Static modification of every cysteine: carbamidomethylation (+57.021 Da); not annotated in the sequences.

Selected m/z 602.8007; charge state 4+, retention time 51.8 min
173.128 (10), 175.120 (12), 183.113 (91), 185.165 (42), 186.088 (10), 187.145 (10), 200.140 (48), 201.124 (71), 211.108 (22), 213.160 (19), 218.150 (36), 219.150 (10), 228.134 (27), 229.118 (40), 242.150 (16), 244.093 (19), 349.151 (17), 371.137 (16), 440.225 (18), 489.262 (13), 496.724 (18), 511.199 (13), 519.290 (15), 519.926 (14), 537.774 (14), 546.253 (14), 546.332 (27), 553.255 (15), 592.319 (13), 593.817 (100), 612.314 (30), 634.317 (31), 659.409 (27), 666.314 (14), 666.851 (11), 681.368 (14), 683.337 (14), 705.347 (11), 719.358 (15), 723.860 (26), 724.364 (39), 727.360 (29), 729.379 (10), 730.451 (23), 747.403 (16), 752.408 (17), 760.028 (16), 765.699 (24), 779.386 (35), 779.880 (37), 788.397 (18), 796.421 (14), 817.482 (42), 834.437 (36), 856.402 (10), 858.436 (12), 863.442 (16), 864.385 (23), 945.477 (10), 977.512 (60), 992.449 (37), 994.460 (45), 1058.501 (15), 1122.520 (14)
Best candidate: LDSANNDKITTLQCSLDESRK
ID confidence: strong, 90%
Runners-up: none
Modifications: only the fixed ones; Monoisotopic mass: 2407.1649 Da; Backbone bonds with an ion: 9 of 20; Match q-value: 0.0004; Taxon: Giardia intestinalis
Fragment assignments: 519.290 is y4; 634.317 is y5; 747.403 is y6; 834.437 is y7; 994.460 is y8; 1122.520 is y9; 719.358 is y12(2+); 727.360 is y19(3+); 765.699 is y20(3+); 229.118 is b2; 729.379 is y6-18; 553.255 is y9-17(2+); 945.477 is y16-18(2+); 211.108 is b2-18; 201.124 is a2

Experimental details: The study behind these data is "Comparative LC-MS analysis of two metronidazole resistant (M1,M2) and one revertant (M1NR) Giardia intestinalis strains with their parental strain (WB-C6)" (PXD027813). Taxon: Giardia lamblia ATCC 50803. Conditions of this sample: material: trophozoite cells; medium: TYI-S-33; strain: WB-C6; genotype: parental, metronidazole sensitive. Proteins were cut into peptides with trypsin. The instrument was Q Exactive Plus, and the fragmentation method was HCD.